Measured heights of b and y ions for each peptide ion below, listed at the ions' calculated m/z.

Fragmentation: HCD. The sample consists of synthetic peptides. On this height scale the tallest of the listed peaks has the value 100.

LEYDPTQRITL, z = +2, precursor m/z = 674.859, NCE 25
233.1496 24 y2
243.1339 92 b2
406.1973 8 b3
414.7505 26 y7²⁺
502.2458 9 b8²⁺
502.3347 10 y4
521.2242 27 b4
553.7957 31 y9²⁺
609.3117 31 b10²⁺
828.4938 100 y7
943.5208 34 y8
1106.5841 68 y9
1116.5684 16 b9

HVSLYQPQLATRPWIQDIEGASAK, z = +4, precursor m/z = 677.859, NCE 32
147.1128 16 y1
218.1499 11 y2
237.1346 41 b2
300.6606 9 b5²⁺
305.1819 17 y3
324.1666 10 b3
364.6899 6 b6²⁺
376.2191 3 y4
413.2163 4 b7²⁺
433.2405 23 y5
437.2507 62 b4
459.7300 1 y9²⁺
477.2456 2 b8²⁺
533.7877 1 b9²⁺
548.2898 2 y15³⁺
562.2831 18 y6
600.3140 68 b5
661.0215 39 y18³⁺
675.3672 15 y7
678.6901 4 b17³⁺
728.3726 78 b6
735.8886 4 y13²⁺
778.4061 1 b20³⁺
786.4125 23 y14²⁺
790.3941 14 y8
821.9310 74 y15²⁺
825.4254 4 b7
839.4467 5 b14²⁺
878.4730 100 y16²⁺
895.9886 2 b15²⁺
918.4527 9 y9
942.5023 21 y17²⁺
953.4839 8 b8
960.0179 1 b16²⁺
991.0287 67 y18²⁺
1017.5314 2 b17²⁺
1031.5367 2 y10
1314.6688 5 y12

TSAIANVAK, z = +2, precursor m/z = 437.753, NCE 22
147.1128 4 y1
189.0870 71 b2
218.1499 4 y2
260.1241 23 b3
308.1949 3 y6²⁺
317.2183 2 y3
343.7134 8 y7²⁺
373.2082 9 b4
387.2294 8 y8²⁺
431.2613 9 y4
444.2453 1 b5
502.2984 58 y5
558.2882 1 b6
615.3824 45 y6
657.3566 1 b7
686.4196 100 y7
728.3937 1 b8
773.4516 16 y8